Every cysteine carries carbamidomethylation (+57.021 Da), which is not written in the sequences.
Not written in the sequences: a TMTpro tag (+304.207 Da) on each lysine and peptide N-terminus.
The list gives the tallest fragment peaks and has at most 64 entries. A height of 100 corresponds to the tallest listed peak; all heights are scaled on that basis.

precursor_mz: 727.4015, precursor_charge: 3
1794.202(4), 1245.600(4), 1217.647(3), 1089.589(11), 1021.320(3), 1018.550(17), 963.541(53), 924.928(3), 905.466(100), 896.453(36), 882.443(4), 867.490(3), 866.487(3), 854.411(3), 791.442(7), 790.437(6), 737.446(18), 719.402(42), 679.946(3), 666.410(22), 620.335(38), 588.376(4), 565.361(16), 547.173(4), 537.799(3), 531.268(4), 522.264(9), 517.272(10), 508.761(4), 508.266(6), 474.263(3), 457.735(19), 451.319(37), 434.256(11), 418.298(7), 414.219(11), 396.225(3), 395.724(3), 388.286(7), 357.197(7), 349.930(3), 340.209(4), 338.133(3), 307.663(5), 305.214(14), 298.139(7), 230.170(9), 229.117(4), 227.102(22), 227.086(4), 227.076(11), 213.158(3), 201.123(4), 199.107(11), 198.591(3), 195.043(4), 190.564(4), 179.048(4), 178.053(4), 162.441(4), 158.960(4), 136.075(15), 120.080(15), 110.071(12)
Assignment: unassigned

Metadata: Peptides were produced with trypsin as the protease. The measurements were made on Orbitrap Exploris 480. Fragment m/z values are singly charged equivalents where a charge could be assigned, and as recorded otherwise.